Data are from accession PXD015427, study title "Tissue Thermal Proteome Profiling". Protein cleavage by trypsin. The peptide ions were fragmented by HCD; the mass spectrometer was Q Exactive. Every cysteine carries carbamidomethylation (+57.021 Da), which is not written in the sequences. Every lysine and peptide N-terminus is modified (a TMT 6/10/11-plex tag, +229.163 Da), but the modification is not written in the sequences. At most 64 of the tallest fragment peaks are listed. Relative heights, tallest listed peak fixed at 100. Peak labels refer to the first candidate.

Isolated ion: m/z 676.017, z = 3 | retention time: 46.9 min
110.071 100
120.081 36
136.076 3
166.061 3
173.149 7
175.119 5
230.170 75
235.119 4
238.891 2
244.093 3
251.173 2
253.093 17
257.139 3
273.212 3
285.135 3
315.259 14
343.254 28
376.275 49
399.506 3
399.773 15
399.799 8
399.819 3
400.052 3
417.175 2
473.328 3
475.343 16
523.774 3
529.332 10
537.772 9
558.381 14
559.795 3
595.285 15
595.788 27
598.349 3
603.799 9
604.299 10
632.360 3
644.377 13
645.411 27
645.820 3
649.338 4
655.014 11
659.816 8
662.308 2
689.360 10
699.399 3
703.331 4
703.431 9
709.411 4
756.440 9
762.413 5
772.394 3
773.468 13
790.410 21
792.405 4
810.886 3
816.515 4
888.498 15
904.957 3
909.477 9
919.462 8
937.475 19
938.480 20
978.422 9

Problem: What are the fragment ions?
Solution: y1 376.28, y2 475.34, y4 709.41, b1 343.25, b2 529.33, b3 689.36, b4 790.41, b5 937.48, b6^2+ 537.77, b7^2+ 595.29, y3-CH4SO 558.38, y4-CH4SO 645.41, y5-CH4SO 773.47, y6-CH4SO 888.50, b4-H2O 772.39, b5-H2O 919.46, a1 315.26, a4 762.41, a5 909.48, int(DQ) 244.09, int(HD) 253.09, int(FH-CO) 257.14, int(FH) 285.14, Imm-H 110.07, Imm-F 120.08, intact tag 230.17, b5 isotope 938.48

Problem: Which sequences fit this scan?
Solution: LWCTFHDQSM(ox)VK
P(correct): 0.99
Other possibilities: none

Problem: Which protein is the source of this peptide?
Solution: Aldo-keto reductase family 1 member B1 (Akr1b1, P07943), residues 79 to 90; it is shared, with other genes numbering 2.

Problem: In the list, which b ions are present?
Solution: b1, b2, b3, b4, b5, b6 and b7.